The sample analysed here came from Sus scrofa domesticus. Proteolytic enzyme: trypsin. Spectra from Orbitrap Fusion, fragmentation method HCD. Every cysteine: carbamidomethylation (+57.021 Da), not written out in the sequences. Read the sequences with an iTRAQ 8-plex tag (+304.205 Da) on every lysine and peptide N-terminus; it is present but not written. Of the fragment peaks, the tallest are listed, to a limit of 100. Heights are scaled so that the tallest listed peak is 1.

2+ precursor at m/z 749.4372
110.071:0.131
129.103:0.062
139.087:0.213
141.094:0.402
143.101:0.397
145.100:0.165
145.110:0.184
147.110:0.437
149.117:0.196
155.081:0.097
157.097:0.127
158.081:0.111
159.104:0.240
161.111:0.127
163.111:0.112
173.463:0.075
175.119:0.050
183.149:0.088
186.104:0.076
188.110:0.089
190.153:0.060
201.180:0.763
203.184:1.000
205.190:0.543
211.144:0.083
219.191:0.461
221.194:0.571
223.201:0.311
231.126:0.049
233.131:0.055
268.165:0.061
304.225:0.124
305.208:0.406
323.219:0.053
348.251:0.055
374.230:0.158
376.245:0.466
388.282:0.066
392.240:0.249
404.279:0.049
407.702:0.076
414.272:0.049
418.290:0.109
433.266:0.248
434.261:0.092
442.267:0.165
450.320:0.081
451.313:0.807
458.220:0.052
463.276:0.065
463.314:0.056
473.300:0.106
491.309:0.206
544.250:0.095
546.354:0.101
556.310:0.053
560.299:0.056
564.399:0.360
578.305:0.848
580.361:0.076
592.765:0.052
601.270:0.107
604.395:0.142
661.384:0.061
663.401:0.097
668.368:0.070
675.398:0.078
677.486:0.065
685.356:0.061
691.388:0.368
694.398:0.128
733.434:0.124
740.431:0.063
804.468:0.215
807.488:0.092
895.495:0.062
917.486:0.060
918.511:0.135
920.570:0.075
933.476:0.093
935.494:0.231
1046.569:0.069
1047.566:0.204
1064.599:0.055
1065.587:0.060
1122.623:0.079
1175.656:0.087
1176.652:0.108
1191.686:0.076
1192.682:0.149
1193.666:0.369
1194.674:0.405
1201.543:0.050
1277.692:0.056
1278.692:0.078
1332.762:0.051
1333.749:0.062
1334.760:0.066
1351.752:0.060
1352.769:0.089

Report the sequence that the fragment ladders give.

The precursor ion at m/z 749.4372 carries charge 2+, so its neutral mass is 1496.860 Da.

y ladder (C-terminus first), start = water + proton (19.018):
y1 451.313: +432.295 = K(+304.21)
y2 580.361: +129.048 = E
y3 694.398: +114.037 = N
y4 807.488: +113.090 = L/I
y5 920.570: +113.082 = L/I
y7 1122.623: +202.053 = a gap consistent with D + S
Gap between the last y ion and the whole peptide (MH+): 375.24 = A with the terminal +304.21

The b series goes from the N-terminus, and its starting value is a proton (1.007):
b1 376.245: +375.238 = A with the terminal +304.21
b2 463.276: +87.031 = S
b3 578.305: +115.029 = D
b4 691.388: +113.083 = L/I
b5 804.468: +113.080 = L/I
b6 918.511: +114.043 = N
b7 1047.566: +129.055 = E
Final b -> MH+ less water: 432.29 = K(+304.21)

The matched peptide reads ASDILNEK and has a calculated mass of 1496.866 Da. The steps do not tell L from I, so the letters chosen there are not shown by the ladders.

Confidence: secure, 99%
Annotation:
a_1 348.251
b_1 376.245
y_1 451.313
b_2 463.276
b_3-H2O 560.299
b_3 578.305
y_2 580.361
b_4 691.388
y_3 694.398
parent-H2O++ 740.431
b_5 804.468
y_4 807.488
b_6 918.511
y_5 920.570
b_7 1047.566
y_7 1122.623